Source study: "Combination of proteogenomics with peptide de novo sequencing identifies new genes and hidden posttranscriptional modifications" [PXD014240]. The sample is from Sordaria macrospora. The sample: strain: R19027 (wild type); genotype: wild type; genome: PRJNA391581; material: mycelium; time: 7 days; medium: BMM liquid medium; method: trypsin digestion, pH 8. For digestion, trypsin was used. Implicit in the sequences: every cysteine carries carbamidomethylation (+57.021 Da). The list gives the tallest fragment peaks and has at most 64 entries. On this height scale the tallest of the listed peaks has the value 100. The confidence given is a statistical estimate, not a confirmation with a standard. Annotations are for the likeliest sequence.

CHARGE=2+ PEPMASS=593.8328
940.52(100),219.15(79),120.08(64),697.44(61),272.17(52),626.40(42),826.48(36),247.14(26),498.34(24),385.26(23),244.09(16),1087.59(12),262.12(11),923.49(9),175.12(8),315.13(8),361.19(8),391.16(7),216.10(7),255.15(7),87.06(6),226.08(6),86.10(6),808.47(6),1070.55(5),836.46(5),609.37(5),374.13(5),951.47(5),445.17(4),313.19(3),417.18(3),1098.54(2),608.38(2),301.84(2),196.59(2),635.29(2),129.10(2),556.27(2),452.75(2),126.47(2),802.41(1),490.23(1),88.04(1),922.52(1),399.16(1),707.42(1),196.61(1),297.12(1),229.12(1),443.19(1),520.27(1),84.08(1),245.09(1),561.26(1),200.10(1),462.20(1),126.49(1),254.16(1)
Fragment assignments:
m/z 175.12: y1 +R
m/z 272.17: y2 +P
m/z 385.26: y3 +L
m/z 498.34: y4 +L
m/z 626.40: y5 +Q
m/z 697.44: y6 +A
m/z 826.48: y7 +E
m/z 940.52: y8 +N
m/z 1087.59: y9 +F
m/z 247.14: b2 +VF
m/z 361.19: b3 +N
m/z 490.23: b4 +E
m/z 802.41: b7 +AQL
m/z 254.16: y2-H2O
m/z 255.15: y2-NH3
m/z 609.37: y5-NH3
m/z 808.47: y7-H2O
m/z 922.52: y8-H2O
m/z 923.49: y8-NH3
m/z 219.15: a2
m/z 200.10: internal AQ
m/z 216.10: internal NE-CO
m/z 226.08: internal NE-H2O
m/z 244.09: internal NE
m/z 262.12: internal FN
m/z 313.19: internal AQL
m/z 315.13: internal NEA
m/z 391.16: internal FNE
m/z 443.19: internal NEAQ
m/z 462.20: internal FNEA
m/z 86.10: imm(L/I)
m/z 87.06: imm(N)
m/z 120.08: imm(F)
Sequence: VFNEAQLLPR (prob. 0.99)
Elemental formula: C54H87N15O15 | Theoretical neutral mass: 1185.6506 Da | Matched intensity: 92% | Cleavages seen: 9 of 9 | Observed mass: 1185.651 Da | Order not shown by the fragments: none